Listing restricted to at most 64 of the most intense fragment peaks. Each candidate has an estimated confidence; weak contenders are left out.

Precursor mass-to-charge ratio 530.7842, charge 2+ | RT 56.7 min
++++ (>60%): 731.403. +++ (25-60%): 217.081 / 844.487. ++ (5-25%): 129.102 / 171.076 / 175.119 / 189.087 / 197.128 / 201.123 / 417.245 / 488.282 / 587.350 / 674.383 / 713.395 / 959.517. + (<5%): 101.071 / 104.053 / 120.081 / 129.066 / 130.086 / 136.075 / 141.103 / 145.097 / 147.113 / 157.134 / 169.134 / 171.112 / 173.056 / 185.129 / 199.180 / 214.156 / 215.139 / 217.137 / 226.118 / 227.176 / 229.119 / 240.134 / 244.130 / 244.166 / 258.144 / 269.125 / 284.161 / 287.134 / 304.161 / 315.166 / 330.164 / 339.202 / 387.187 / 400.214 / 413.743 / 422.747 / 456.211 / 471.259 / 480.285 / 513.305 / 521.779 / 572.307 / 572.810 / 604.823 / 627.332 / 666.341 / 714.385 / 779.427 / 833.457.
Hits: {"TDIGSVALER": 0.99}
Modified residues: none; Molecular formula: C44H77N13O17; Precursor error: -2.1 ppm; Intensity explained: 77%; Cleavages seen: 9 of 9; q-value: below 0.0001; Neutral mass: 1059.554 Da; Residues the ladder does not order: none
Fragment annotation:
- int AL-CO, 157.134
- int IG, 171.112
- y1+, 175.119
- int AL, 185.129
- a2+, 189.087
- int DI-CO, 201.123
- b2+, 217.081
- int GSV-H2O, 226.118
- int DI, 229.119
- int IGS-H2O, 240.134
- int GSV, 244.130
- int IGS, 258.144
- y2-NH3+, 287.134
- y2+, 304.161
- int GSVA, 315.166
- b3+, 330.164
- b4+, 387.187
- y3-NH3+, 400.214
- y8-H2O++, 413.743
- y3+, 417.245
- y8++, 422.747
- b5-H2O+, 456.211
- y4-NH3+, 471.259
- y4+, 488.282
- precursor-H2O++, 521.779
- y5+, 587.350
- y6+, 674.383
- y7-H2O+, 713.395
- y7+, 731.403
- y8+, 844.487
- y9+, 959.517

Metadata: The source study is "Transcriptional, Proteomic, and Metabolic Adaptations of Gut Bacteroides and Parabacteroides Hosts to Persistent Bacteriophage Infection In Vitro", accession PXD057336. Pellets and lyophilized supernatants were lysed in SDS/TEAB, reduced with DTT, alkylated with IAA and trypsin-digested on S-Trap columns. 1D nanoLC-MS/MS ran on a 75 cm C18 column with a 140 min gradient on an Orbitrap Exploris 480, top-15 DDA. Digestion enzyme: trypsin. The peptide ions were fragmented by HCD; the mass spectrometer was Orbitrap Exploris 480.